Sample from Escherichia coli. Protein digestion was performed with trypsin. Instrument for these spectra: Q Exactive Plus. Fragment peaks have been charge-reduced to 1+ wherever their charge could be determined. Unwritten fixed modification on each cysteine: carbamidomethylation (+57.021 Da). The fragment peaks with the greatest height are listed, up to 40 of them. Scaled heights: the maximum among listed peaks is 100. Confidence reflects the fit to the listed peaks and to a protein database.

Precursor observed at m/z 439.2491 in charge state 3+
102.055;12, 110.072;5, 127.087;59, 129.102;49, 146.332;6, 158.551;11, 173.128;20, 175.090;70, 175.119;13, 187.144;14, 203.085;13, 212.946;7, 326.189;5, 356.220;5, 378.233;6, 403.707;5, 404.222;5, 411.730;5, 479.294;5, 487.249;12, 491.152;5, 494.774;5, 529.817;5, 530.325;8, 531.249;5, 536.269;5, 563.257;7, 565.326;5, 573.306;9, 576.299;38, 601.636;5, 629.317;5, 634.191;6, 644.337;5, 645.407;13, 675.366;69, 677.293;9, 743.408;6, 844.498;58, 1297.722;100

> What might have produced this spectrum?
QETIAQLKQTR [99%]

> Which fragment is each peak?
102.055  imm. E
175.119  y_1
378.233  y_6-H2O 2+
404.222  y_3
479.294  y_8 2+
529.817  y_9 2+
645.407  y_5
844.498  y_7